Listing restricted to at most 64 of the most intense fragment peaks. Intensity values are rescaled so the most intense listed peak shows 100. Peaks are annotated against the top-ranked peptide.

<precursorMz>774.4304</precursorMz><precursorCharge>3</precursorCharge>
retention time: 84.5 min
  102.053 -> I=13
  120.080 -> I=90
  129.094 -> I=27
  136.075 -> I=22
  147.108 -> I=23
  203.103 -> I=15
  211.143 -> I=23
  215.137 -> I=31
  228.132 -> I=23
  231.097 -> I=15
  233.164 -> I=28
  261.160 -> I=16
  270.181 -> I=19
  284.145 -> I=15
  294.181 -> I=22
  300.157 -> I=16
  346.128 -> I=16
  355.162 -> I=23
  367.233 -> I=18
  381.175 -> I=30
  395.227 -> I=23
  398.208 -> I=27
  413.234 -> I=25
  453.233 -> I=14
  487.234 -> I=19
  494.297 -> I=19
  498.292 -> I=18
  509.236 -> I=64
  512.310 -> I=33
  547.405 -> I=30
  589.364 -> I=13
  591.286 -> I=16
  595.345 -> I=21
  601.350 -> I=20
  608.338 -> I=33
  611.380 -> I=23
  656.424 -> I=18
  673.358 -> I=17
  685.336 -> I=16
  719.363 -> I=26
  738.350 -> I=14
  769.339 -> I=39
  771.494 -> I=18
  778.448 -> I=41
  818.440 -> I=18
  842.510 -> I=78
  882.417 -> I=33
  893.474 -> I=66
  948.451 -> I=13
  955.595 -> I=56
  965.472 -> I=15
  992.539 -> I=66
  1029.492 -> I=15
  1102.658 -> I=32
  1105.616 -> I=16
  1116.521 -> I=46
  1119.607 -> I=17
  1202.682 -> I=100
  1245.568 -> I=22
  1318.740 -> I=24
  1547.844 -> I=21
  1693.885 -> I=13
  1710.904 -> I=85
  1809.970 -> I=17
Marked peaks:
294.18 → y2+ +FK
261.16 → y4++ +QV
608.34 → y5+ +S
778.45 → y7+ +GI
893.47 → y8+ +D
992.54 → y9+ +V
1105.62 → y10+ +L
1202.68 → y11+ +P
1710.90 → y16+
1809.97 → y17+ +V
300.16 → b3+ +EIG
413.23 → b4+ +L
512.31 → b5+ +V
611.38 → b6+ +V
1119.61 → b11+
1693.89 → y16-NH3+
395.23 → b4-H2O+
494.30 → b5-H2O+
102.05 → a1+
215.14 → a2+
211.14 → int. PL
270.18 → int. GLV
355.16 → int. PEQ
381.18 → int. PGPE
509.24 → int. PGPEQ
595.35 → int. PLVDGI
120.08 → imm(F)
Peptide matches:
* EIGLVVPGPEQPLVDGISQVFK - 99%
Mods: none
Chemical formula: C107H173N25O32
Monoisotopic mass: 2320.2678 Da
Mass error: +0.7 ppm
Matched intensity: 52%
Bond coverage: 12 of 21
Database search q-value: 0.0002

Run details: Digested with trypsin.